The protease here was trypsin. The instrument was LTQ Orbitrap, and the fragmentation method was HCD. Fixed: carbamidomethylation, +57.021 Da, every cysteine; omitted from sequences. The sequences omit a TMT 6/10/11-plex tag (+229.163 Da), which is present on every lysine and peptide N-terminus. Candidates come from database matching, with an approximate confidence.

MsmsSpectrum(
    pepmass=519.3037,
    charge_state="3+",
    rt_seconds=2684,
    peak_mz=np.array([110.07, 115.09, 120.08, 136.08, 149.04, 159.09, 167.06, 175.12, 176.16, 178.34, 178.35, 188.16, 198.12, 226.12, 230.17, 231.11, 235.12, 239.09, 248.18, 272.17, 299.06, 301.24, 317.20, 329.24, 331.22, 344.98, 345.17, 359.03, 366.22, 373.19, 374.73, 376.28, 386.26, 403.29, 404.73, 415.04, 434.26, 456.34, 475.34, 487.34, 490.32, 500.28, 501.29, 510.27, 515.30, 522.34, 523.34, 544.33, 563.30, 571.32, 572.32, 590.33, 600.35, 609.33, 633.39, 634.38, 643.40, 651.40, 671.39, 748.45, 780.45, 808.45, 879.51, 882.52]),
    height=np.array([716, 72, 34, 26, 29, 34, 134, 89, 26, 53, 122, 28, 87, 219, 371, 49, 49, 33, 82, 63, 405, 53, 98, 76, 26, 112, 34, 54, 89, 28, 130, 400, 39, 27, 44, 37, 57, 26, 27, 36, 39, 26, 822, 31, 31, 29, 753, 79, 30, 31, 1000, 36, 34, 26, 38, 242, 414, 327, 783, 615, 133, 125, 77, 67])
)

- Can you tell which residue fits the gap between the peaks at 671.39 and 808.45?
  Taking the difference yields 137.06, in agreement with histidine (H), residue mass 137.06.

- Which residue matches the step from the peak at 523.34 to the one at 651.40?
  They sit 128.06 apart, and that matches glutamine (Q) (residue mass 128.06).

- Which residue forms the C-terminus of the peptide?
  K, lysine.

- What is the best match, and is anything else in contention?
  - VGDAVHPQFK - firm

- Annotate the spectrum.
    376.28 y1
  523.34 y2
  651.40 y3
  748.45 y4
  374.73 y4²⁺
  329.24 b1
  386.26 b2
  501.29 b3
  572.32 b4
  671.39 b5
  808.45 b6
  404.73 b6²⁺
  633.39 y3-H2O
  634.38 y3-NH3
  366.22 y4-NH3²⁺
  301.24 a1
  544.33 a4
  643.40 a5
  780.45 a6
  198.12 internal PQ-CO
  226.12 internal PQ
  235.12 internal HP
  373.19 internal PQF
  110.07 immonium H
  120.08 immonium F
  230.17 intact tag

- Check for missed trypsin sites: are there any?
  Zero.

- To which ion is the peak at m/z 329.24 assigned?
  m/z 329.24 corresponds to b1, i.e. the first residue (V), charge 1+.

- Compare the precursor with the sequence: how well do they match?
  Expected m/z 519.3047; deviation -2.0 ppm.

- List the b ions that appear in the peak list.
  b1, b2, b3, b4, b5 and b6.